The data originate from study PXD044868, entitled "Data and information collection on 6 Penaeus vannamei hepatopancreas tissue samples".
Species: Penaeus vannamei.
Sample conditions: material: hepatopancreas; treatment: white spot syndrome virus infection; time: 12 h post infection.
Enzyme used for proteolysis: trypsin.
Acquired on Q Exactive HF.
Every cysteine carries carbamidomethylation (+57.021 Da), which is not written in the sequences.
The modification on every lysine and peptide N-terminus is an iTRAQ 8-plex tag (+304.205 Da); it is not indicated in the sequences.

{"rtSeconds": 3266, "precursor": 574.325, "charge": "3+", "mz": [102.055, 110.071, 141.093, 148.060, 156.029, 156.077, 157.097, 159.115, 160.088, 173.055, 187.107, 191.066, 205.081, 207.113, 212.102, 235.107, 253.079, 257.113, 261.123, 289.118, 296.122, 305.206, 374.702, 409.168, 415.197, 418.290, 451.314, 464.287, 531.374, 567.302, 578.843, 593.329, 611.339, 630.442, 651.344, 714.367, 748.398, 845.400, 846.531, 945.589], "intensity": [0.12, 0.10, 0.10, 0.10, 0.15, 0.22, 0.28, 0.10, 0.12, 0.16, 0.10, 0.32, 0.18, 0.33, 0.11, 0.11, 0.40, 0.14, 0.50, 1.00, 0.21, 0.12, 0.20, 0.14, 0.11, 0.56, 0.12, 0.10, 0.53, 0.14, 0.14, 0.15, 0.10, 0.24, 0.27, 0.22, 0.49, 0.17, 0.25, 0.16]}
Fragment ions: 418.290 = b1; 531.374 = b2; 191.066 = y2; 846.531 = b5; 630.442 = b3; 945.589 = b6; 173.055 = y2-H2O; 102.055 = Imm-E
Ranked matches:
1. LIVSEVQTVASVDG - 0.85
2. other - 0.15
Formula: C68[13C]7H129N18[15N]O26 | Intensity explained: 26% | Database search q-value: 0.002 | Source protein: Putative vanin-like protein 1 (C7M84_010295, A0A3R7Q8P6) | Protein positions: 327-340 | Measured neutral mass: 1719.953 Da | Cleavage: one end was not made by the enzyme | Order not fixed by the main ion series: S4-E5, Q7-V12, D13-G14